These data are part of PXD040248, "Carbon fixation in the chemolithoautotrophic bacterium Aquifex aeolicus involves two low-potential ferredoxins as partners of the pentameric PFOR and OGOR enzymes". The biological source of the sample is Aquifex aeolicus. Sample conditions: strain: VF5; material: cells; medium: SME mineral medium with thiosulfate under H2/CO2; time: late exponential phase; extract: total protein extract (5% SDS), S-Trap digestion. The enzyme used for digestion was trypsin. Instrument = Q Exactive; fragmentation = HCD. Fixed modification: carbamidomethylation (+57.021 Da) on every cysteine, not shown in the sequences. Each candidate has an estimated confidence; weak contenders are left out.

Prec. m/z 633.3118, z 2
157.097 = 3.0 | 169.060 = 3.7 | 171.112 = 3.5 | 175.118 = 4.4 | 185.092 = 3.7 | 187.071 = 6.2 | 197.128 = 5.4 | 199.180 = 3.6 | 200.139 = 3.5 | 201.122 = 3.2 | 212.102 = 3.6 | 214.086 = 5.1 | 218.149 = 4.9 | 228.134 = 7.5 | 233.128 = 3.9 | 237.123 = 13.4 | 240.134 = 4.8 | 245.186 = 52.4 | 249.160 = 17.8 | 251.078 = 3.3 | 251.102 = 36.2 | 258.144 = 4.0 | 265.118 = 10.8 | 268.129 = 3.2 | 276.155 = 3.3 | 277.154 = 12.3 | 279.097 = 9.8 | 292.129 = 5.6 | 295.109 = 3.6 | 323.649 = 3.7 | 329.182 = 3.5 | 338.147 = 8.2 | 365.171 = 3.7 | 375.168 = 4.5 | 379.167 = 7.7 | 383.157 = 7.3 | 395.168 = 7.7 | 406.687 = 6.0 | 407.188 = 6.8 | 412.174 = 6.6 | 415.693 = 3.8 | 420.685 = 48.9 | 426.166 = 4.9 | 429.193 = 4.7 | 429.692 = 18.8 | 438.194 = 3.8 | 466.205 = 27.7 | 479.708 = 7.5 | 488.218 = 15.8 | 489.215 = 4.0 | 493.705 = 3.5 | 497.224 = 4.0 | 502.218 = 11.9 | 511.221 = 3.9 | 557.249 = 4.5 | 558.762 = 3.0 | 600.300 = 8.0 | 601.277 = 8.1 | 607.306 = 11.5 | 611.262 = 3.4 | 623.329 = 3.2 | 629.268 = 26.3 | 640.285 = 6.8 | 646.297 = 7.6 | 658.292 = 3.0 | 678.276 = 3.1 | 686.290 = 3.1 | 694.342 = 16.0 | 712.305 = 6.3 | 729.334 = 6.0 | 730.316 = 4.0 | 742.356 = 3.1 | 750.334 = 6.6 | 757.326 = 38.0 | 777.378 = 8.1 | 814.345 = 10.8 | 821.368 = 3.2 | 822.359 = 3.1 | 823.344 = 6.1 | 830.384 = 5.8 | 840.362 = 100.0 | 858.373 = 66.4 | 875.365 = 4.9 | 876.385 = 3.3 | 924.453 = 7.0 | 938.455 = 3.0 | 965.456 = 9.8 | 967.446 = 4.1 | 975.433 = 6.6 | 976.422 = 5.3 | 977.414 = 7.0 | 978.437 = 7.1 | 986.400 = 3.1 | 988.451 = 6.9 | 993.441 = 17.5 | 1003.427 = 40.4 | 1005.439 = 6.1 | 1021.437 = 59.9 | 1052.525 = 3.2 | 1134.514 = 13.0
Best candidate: AEHGAYQTYLL (prob. 99%)
PTMs: none | Theoretical neutral mass: 1264.6088 Da | Precursor error: +0.2 ppm | Share of listed intensity explained: 60% | Bond coverage: 8 of 10 | Cleavage: one end was not made by the enzyme | Residues whose order the peaks leave open: A1-H3
Assignments:
  237.123 int TY-28
  245.186 y2
  249.160 int YL-28
  265.118 int TY
  277.154 int YL
  292.129 int YQ
  338.147 b3
  379.167 b7^2
  395.168 b4
  420.685 b8-18^2
  429.692 b8^2
  466.205 b5
  502.218 b9-18^2
  511.221 b9^2
  558.762 b10-18^2
  601.277 a6
  611.262 b6-18
  629.268 b6
  729.334 a7
  757.326 b7
  830.384 a8
  840.362 b8-18
  858.373 b8
  993.441 a9
  1003.427 b9-18
  1021.437 b9
  1134.514 b10